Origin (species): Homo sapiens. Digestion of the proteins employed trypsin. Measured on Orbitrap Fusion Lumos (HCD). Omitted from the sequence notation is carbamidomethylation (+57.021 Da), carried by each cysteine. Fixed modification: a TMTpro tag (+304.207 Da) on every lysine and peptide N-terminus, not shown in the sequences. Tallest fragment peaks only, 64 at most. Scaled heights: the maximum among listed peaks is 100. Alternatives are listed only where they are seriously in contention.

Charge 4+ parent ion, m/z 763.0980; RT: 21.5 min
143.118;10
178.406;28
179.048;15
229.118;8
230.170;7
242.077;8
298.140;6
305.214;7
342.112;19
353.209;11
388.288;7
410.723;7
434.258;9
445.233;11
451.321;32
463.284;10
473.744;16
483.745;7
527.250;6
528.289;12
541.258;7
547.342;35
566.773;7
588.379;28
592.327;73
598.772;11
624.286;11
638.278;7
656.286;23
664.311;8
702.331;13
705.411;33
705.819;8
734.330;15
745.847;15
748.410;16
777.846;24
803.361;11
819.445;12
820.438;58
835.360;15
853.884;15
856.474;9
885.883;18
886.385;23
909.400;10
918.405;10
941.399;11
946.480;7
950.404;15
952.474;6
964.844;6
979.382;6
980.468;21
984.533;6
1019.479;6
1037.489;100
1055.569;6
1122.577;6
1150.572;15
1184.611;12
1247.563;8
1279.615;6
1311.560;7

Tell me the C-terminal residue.
Lysine, K.

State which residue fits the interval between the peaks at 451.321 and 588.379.
The residue mass of histidine (H) is 137.059, which matches the gap of 137.058.

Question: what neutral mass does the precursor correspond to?
Evaluating 4 × (m/z − 1.00728) gives 3048.363 Da.

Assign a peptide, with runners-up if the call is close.
GTELDCGIETDSGVDDDM(+15.99)ACHK
P(correct): 99%

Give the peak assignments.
{"y1": 451.321, "y2": 588.379, "y3": 748.410, "y4": 819.445, "y5²⁺": 483.745, "y6²⁺": 541.258, "y7²⁺": 598.772, "y8": 1311.560, "y8²⁺": 656.286, "y9²⁺": 705.819, "y10²⁺": 734.330, "y11²⁺": 777.846, "y12²⁺": 835.360, "y13²⁺": 885.883, "y14²⁺": 950.404, "b2": 463.284, "b3": 592.327, "b4": 705.411, "b5": 820.438, "b6": 980.468, "b7": 1037.489, "b8": 1150.572, "b9": 1279.615, "y7-CH4SO²⁺": 566.773, "y8-CH4SO": 1247.563, "y8-CH4SO²⁺": 624.286, "y10-CH4SO²⁺": 702.331, "y11-CH4SO²⁺": 745.847, "y12-CH4SO²⁺": 803.361, "y13-CH4SO²⁺": 853.884, "y14-CH4SO²⁺": 918.405, "y14-H2O²⁺": 941.399, "b7-H2O": 1019.479, "a6": 952.474, "a8": 1122.577, "internal LD": 229.118, "tag ion": 305.214, "y13²⁺ iso1": 886.385}

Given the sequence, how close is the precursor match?
The calculated m/z is 763.0975, so the error is +0.7 ppm.

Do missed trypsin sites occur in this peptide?
Missed cleavages: none.

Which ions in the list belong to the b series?
b2, b3, b4, b5, b6, b7, b8 and b9.